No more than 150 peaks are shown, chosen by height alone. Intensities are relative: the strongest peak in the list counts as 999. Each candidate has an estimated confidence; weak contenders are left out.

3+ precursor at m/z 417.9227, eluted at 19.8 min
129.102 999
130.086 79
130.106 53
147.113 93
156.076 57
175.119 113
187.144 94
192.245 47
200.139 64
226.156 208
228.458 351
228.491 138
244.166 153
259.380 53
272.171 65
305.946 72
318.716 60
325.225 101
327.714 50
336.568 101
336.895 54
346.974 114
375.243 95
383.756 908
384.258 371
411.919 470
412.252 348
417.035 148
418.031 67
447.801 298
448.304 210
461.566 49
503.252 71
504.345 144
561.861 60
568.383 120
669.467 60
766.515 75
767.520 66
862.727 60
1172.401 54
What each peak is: y1 (175.119) | internal-KP (226.156) | y2 (272.171) | y8^3 (336.568) | y6-NH3^2 (375.243) | y6^2 (383.756) | y6^2 isotope (384.258) | precursor-H2O^3 (411.919) | precursor-H2O^3 isotope (412.252) | y7^2 (447.801) | y7^2 isotope (448.304) | y8^2 (504.345) | y9^2 (561.861) | y6 (766.515) | y6 isotope (767.520)
Likeliest peptide: EDIKPLKRPR 99%
Modified residues: none; Formula: C55H98N18O15; Calculated mass: 1250.7459 Da; Explained intensity: 52%; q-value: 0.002; Precursor neutral mass: 1250.746 Da

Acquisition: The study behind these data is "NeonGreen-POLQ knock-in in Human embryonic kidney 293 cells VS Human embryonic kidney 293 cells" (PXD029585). Sample source (organism): Homo sapiens. Pull-down of endogenously NeonGreen-tagged DNA polymerase theta (Polθ) from nuclear extracts of HEK-293T knock-in cells to identify its binding partners, compared with the same beads incubated in extracts of untagged parental HEK cells. The study addresses how Polθ repairs DNA double-strand breaks in mitosis and interacts with homologous recombination proteins; three independent experiments were analysed. Experimental condition: strain: HEK-293T; material: nuclear extract; extract: mNeonGreen-Trap immunoprecipitation. Digestion protease: trypsin. Spectra were acquired by HCD fragmentation; the instrument was Orbitrap Exploris 480.